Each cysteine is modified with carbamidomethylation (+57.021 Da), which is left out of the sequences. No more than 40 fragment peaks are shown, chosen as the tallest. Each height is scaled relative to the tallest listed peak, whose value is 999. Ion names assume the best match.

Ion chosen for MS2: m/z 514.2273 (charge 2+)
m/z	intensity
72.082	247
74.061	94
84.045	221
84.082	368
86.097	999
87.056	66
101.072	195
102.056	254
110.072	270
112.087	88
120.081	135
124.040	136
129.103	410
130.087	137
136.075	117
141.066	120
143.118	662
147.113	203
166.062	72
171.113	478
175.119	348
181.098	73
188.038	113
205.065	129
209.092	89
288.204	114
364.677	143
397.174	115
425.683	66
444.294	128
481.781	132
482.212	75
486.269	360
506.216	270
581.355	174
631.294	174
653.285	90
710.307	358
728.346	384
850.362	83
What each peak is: 175.12 y(1) +R; 506.22 y(4) +GNC; 653.29 y(5) +F; 710.31 y(6) +G; 171.11 b(2) +LG; 850.36 y(8)-CH4SO; 143.12 a(2); 86.10 immonium L/I; 87.06 immonium N; 112.09 immonium R-NH3; 120.08 immonium F
Plausible peptides: {"LGM[Oxidation]GFGNCR": 0.99}
Modified residues: oxidation on M3 | Monoisotopic mass: 1026.4375 Da | Error: +2.5 ppm | Matched intensity: 41% | Bond coverage: 5 of 8 | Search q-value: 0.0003

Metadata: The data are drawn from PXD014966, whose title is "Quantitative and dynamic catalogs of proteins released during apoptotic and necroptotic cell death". Origin (species): Homo sapiens. Conditions of this sample: time: 7 h; method: label-free. Digestion protease: trypsin. The spectra were recorded with HCD fragmentation.